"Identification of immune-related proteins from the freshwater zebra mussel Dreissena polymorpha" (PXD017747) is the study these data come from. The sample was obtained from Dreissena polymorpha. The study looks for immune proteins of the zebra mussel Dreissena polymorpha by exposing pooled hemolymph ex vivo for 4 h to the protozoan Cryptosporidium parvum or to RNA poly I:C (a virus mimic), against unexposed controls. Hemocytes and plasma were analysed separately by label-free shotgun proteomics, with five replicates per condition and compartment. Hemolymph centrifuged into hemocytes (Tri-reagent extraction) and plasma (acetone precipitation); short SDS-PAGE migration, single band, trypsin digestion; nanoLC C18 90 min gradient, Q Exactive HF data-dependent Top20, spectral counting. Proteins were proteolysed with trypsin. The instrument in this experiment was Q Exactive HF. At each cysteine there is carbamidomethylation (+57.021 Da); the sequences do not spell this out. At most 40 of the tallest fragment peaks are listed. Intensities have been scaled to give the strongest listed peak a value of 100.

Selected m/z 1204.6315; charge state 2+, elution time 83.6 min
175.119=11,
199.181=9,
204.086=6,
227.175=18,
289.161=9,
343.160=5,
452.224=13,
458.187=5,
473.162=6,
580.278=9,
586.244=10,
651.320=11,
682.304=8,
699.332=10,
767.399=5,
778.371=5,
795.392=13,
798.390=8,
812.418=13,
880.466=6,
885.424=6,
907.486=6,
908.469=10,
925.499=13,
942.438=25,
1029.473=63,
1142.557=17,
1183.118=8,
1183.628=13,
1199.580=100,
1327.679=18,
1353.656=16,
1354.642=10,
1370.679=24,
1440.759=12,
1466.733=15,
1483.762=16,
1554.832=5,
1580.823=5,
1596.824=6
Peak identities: 175.119 [y1], 289.161 [y2], 452.224 [y3], 580.278 [y4], 651.320 [y5], 798.390 [y6], 885.424 [y7], 942.438 [y8], 1029.473 [y9], 1142.557 [y10], 1199.580 [y11], 1370.679 [y12], 1483.762 [y13], 227.175 [b2], 812.418 [b7], 925.499 [b8], 1353.656 [y12-NH3], 1466.733 [y13-NH3], 795.392 [b7-NH3], 907.486 [b8-H2O], 908.469 [b8-NH3], 199.181 [a2], 343.160 [int. LND], 458.187 [int. LNDD], 473.162 [int. NDDQ]
Best hit: ILLNDDQLLK(carb)GISGSFAQYNR
P(correct): 0.90
Formula: C106H170N30O34
Mass error: -0.5 ppm
Intensity explained: 78%
Bond coverage: 15 of 20
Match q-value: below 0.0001
Source protein: F-actin-capping protein subunit alpha (DPMN_121042, A0A9D4GM09)
Observed mass: 2407.248 Da
Stretches of unproven order: L3-Q7